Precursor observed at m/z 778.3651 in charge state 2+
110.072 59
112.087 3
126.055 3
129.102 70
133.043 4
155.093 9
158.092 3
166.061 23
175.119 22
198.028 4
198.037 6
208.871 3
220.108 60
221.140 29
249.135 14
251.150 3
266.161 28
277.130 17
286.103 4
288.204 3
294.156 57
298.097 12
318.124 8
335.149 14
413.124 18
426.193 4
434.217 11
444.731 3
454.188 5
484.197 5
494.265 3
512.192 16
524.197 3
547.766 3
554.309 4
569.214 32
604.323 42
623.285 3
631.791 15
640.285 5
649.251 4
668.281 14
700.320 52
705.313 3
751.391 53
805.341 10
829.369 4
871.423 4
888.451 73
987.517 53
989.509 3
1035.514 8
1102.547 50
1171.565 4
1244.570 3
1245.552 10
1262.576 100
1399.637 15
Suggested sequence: [Carbamidomethyl]-VHC[Carbamidomethyl]DVHFGLVC[Carbamidomethyl]R
Chance of being right: 0.80
Also possible: none in contention
Matched peaks:
* 1262.58 = y10
* 888.45 = y7
* 129.10 = a1
* 110.07 = H immonium
* 294.16 = b2
* 751.39 = y6
* 987.52 = y8
* 700.32 = y11++
* 1102.55 = y9
* 604.32 = y5
* 569.21 = b4
* 266.16 = a2
* 175.12 = y1
* 413.12 = internal-HC[Carbamidomethyl]D
* 512.19 = internal-HC[Carbamidomethyl]DV
* 1399.64 = y11
* 631.79 = y10++
* 668.28 = b5
* 335.15 = y2
* 298.10 = internal-HC[Carbamidomethyl]
* 434.22 = y3
* 1245.55 = y10-NH3
* 805.34 = b6
* 318.12 = y2-NH3
* 640.29 = a5
* 454.19 = b3
* 426.19 = a3
* 133.04 = C(cam) immonium
* 871.42 = y7-NH3
* 494.27 = y8++
* 444.73 = y7++
* 1244.57 = y10-H2O
* 112.09 = R-NH3 immonium
* 158.09 = y1-NH3

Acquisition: Biological source: Homo sapiens. Sample conditions: material: sputum. The protein sample was treated with trypsin for digestion. Mass spectrometer: Q Exactive HF.